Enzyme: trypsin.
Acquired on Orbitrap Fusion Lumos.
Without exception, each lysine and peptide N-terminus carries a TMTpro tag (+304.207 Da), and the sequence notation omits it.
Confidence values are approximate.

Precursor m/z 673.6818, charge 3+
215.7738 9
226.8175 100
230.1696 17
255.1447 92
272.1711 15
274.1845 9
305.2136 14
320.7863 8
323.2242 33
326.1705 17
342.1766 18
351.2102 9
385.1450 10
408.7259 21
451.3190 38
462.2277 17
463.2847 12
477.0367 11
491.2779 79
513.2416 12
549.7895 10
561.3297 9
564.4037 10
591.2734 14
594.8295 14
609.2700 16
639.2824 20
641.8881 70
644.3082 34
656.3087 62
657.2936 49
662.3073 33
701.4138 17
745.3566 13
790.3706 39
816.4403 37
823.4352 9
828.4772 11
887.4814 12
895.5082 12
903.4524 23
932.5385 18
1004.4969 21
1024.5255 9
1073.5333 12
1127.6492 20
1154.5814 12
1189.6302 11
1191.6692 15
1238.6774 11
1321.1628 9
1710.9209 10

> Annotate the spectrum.
cleaved tag	305.2136
internal PID	326.1705
y4+	462.2277
a2+	463.2847
b2+	491.2779
y5+	591.2734
y6+	662.3073
b4+	701.4138
y7+	790.3706
b5+	816.4403
b6+	887.4814
y8+	903.4524
y9+	1004.4969

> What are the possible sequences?
GEPIDAQTLQAEESAR (firm, 99%)

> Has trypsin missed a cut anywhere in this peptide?
The peptide contains none.

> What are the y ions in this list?
y4, y5, y6, y7, y8 and y9.